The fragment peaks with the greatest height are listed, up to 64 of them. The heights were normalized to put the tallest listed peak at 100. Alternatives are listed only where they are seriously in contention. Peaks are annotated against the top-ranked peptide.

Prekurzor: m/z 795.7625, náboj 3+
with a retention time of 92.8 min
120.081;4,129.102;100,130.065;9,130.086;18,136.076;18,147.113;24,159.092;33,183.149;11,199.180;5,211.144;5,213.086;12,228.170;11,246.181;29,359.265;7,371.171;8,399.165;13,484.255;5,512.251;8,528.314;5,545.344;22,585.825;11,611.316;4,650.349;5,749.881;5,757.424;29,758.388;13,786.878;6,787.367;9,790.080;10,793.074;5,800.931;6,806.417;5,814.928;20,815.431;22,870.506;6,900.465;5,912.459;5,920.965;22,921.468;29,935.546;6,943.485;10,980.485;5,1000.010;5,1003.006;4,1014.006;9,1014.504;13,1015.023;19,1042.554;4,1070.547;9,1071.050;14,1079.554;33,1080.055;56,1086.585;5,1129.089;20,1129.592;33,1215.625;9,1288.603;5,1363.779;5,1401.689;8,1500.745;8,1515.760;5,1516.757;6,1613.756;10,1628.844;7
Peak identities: 147.113 is y1 +K; 246.181 is y2 +V; 359.265 is y3 +L; 545.344 is y4 +W; 757.424 is y6 +PD; 870.506 is y7 +L; 1086.585 is y9 +SE; 1215.625 is y10 +E; 1015.023 is y17++; 1079.554 is y18++ +E; 1129.089 is y19++ +V; 228.170 is b2 +KV; 528.314 is b9++; 585.825 is b10++ +D; 650.349 is b11++ +E; 1515.760 is b13 +SE; 758.388 is b13++; 1628.844 is b14 +L; 814.928 is b14++; 920.965 is b16++ +PD; 1014.006 is b17++ +W; 1070.547 is b18++ +L; 129.102 is y1-H2O; 130.086 is y1-NH3; 1071.050 is y18-NH3++; 211.144 is b2-NH3; 806.417 is b14-NH3++; 912.459 is b16-NH3++; 790.080 is p-NH3+++; 213.086 is int PD; 399.165 is int PDW; 512.251 is int LPDW; 611.316 is int PDWLV; 159.092 is W immonium; 815.431 is b14++ isotope; 921.468 is b16++ isotope; 1014.504 is b17++ isotope; 1080.055 is y18++ isotope; 1129.592 is y19++ isotope; 1516.757 is b13 isotope
Plausible peptides: {"KVETQSRLIDESELPDWLVK": 0.99}
Modifications: none
Calculated monoisotopic mass: 2384.2587 Da
Explained intensity: 81%
Taxon: Trichoplusia ni
Order not fixed by the main ion series: T4-I9, S12-E13, P15-D16

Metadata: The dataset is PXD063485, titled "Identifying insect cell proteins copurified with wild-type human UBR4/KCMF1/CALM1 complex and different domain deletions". Species sampled: Trichoplusia ni. Experimental condition: strain: High Five cells; material: purified recombinant human UBR4/KCMF1/CALM1 complex with copurified insect proteins; extract: HisTrap affinity and size-exclusion purification. Cleaved with trypsin. For these measurements the instrument was Orbitrap Exploris 480 and fragmentation was done by HCD.